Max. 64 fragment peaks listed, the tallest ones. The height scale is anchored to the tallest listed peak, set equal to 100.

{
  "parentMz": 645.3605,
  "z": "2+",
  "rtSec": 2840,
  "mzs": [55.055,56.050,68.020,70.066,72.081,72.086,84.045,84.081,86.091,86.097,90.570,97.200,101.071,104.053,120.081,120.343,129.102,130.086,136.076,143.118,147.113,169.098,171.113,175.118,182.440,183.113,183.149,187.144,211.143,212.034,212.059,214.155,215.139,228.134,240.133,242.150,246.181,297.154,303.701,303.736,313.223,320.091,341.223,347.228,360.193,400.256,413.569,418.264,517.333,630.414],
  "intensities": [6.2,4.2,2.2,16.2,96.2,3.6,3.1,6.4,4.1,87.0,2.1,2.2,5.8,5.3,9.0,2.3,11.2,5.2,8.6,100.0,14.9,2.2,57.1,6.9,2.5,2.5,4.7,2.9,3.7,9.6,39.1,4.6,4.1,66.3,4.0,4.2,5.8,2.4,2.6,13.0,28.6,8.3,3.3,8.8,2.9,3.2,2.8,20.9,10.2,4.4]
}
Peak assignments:
- 72.081: immonium V
- 84.081: immonium K-NH3
- 86.097: immonium L/I
- 104.053: immonium M
- 129.102: y1-H2O
- 130.086: y1-NH3
- 143.118: a2
- 147.113: y1
- 171.113: b2
- 228.134: b3
- 242.150: int AGI
- 246.181: y2
- 313.223: a4
- 320.091: int GDM[Oxidation]
- 341.223: b4
- 347.228: y3
- 360.193: int M[Oxidation]IV
- 400.256: y4-H2O
- 418.264: y4
- 517.333: y5
- 630.414: y6
Candidate peptides: {"VAGIGDM[Oxidation]IVATVK": "99%"}
Chemical formula: C56H100N14O18S; Theoretical neutral mass: 1288.7061 Da; Precursor error: +0.3 ppm; Intensity explained: 76%; Cleavages seen: 9 of 12; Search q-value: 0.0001; Observed mass: 1288.706 Da

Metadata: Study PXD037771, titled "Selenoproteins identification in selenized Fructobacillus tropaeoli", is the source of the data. The specimen is from Fructobacillus tropaeoli. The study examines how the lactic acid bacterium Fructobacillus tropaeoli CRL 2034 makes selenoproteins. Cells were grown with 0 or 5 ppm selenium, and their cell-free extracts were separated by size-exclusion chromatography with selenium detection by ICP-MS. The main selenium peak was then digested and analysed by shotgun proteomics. Cell-free extract separated by SEC (Superdex 200) with ICP-MS detection of Se; main peak collected, reduced (DTT), alkylated (iodoacetamide), trypsin digested on filter; nanoLC C18 90 min gradient, Q Exactive HF MS/MS. Recorded for this sample: strain: CRL 2034; material: cell-free extract; medium: MRSf; time: 24 h growth; extract: size-exclusion chromatography selenium peak fraction, trypsin digest. Digest: trypsin. Spectra were acquired by HCD fragmentation; the instrument was Q Exactive HF.